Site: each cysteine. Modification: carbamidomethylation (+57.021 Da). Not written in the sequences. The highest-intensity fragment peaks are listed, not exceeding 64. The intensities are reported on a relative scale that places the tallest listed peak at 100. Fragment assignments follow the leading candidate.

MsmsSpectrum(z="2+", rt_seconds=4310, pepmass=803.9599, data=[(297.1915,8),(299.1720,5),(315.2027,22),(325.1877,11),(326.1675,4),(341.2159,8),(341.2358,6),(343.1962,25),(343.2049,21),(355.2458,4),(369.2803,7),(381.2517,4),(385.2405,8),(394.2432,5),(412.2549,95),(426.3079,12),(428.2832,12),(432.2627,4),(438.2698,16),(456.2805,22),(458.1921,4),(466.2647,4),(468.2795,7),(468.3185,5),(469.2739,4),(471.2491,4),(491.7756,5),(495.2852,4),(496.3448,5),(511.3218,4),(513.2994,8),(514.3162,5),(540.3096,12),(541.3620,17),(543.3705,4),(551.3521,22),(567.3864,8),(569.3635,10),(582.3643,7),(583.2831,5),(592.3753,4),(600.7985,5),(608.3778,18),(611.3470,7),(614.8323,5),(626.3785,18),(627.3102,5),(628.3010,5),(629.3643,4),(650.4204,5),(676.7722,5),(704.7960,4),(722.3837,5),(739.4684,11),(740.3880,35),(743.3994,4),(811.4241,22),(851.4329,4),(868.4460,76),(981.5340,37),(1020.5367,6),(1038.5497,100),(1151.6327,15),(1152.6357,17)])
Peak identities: y(3)-H2O+ 297.1915, int(GLGA) 299.1720, y(3)+ 315.2027, b(4)-H2O+ 325.1877, int(GLLG) 341.2159, b(4)+ 343.1962, y(4)-H2O+ 394.2432, y(4)+ 412.2549, a(5)+ 428.2832, b(5)-H2O+ 438.2698, b(5)+ 456.2805, y(5)+ 540.3096, b(6)-H2O+ 551.3521, b(6)+ 569.3635, b(7)-H2O+ 608.3778, y(6)+ 611.3470, b(7)+ 626.3785, y(7)-H2O+ 722.3837, b(8)+ 739.4684, y(7)+ 740.3880, y(8)+ 811.4241, y(9)-NH3+ 851.4329, y(9)+ 868.4460, y(10)+ 981.5340, y(11)-H2O+ 1020.5367, y(11)+ 1038.5497, y(12)+ 1151.6327, y(12)+ 13C 1152.6357
ID: TALGLLGLGAEAQPPAK
Confidence in the match: confident, 99%
Not ruled out: none close
Error: -2.3 ppm
Explained intensity: 75%
Cleavages seen: 11 of 16
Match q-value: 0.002
Precursor neutral mass: 1605.905 Da
Cleavage: one end was not made by the enzyme
Stretches of unproven order: T1-G4, P15-K17

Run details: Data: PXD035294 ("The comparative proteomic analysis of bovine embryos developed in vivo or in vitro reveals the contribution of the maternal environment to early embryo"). Organism(s): Bos taurus. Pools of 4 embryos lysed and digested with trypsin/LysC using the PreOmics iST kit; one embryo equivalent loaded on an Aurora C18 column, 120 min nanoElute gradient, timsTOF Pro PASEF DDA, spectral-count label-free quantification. The protein sample was treated with trypsin for digestion. Note that the instrument was timsTOF.